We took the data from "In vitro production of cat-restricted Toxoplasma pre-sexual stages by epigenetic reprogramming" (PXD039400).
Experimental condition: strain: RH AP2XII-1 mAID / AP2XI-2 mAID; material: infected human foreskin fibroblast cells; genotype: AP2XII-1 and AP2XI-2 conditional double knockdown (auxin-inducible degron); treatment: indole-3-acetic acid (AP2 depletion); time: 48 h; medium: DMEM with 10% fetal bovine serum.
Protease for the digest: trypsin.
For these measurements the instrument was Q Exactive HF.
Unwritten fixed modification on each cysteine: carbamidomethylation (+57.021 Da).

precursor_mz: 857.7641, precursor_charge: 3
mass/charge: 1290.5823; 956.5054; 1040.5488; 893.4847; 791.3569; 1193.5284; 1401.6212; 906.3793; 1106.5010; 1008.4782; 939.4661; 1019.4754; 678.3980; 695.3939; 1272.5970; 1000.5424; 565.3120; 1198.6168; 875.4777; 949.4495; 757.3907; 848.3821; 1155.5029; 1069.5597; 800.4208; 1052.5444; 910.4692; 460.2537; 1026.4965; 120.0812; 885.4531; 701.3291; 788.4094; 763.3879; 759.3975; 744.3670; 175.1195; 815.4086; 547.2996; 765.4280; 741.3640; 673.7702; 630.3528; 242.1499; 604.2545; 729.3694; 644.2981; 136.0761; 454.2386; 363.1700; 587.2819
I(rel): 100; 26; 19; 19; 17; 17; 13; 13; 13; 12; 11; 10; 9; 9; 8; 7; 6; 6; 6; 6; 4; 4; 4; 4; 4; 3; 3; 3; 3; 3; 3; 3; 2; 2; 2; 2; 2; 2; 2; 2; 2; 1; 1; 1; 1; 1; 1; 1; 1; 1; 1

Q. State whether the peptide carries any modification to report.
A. Negative.

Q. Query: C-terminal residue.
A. Arginine (R)

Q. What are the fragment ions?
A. 175.1195 = y1, 460.2537 = y4, 791.3569 = y7, 906.3793 = y8, 1019.4754 = y9, 1106.5010 = y10, 1193.5284 = y11, 1290.5823 = y12, 565.3120 = b5, 678.3980 = b6, 765.4280 = b7, 893.4847 = b8, 1040.5488 = b9, 1401.6212 = y13-NH3, 547.2996 = b5-H2O, 875.4777 = b8-H2O, 242.1499 = internal LQ, 363.1700 = internal SQF, 120.0812 = immonium F

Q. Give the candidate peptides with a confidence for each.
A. HQVSLLSQFLQPSSLDSEDEGVR (0.99)

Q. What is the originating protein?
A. phosphoserine phosphatase (BN1205_053310, A0A0F7UV54, Toxoplasma gondii), residues 963 to 985; it is shared, with other genes numbering 1.

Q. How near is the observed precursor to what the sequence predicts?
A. The theoretical value, m/z 857.7610, yields a relative error of +3.6 ppm.

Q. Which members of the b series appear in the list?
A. b5, b6, b7, b8 and b9.

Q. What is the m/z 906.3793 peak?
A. The ion at m/z 906.3793 is y8, corresponding to the last 8 residues (DSEDEGVR), charge 1+.